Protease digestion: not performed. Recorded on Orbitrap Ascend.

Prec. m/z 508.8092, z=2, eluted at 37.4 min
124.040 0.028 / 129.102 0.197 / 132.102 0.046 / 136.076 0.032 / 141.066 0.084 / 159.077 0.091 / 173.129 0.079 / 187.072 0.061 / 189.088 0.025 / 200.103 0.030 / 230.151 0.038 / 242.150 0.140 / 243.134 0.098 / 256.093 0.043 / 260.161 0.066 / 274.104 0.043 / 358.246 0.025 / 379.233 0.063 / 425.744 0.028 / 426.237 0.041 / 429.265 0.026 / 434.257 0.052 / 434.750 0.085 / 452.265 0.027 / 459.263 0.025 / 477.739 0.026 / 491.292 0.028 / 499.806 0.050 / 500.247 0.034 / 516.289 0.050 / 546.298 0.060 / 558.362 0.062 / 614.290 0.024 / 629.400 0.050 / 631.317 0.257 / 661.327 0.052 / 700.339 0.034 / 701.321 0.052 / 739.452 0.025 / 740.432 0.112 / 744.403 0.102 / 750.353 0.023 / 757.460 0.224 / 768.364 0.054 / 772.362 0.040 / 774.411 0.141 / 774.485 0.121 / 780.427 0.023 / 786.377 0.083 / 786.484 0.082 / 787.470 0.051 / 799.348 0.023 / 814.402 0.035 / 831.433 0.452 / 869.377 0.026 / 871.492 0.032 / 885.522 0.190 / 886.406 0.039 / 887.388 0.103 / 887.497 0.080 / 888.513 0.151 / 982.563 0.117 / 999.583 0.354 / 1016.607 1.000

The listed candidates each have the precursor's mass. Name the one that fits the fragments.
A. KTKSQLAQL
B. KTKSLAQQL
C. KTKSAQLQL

B: KTKSLAQQL. Looking at matched b and y ions, we get 9 for A, 11 for B and 9 for C.

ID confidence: 0.99
Fragment annotation:
  132.102 y1
  230.151 b2
  242.150 y2-H2O
  243.134 y2-NH3
  260.161 y2
  358.246 b3
  379.233 b7²⁺
  434.257 b8-H2O²⁺
  434.750 b8-NH3²⁺
  499.806 precursor-H2O²⁺
  558.362 b5
  629.400 b6
  739.452 b7-H2O
  740.432 b7-NH3
  757.460 b7
  787.470 y7
  871.492 y8-NH3
  885.522 b8
  888.513 y8
  1016.607 precursor
Apparently also in the isolation window: GESIDRNNL (2+), giving b2 187.072, b3 274.104, y4 516.289, y5 631.317, y6 744.403, b7 772.362, y7 831.433, b8 886.406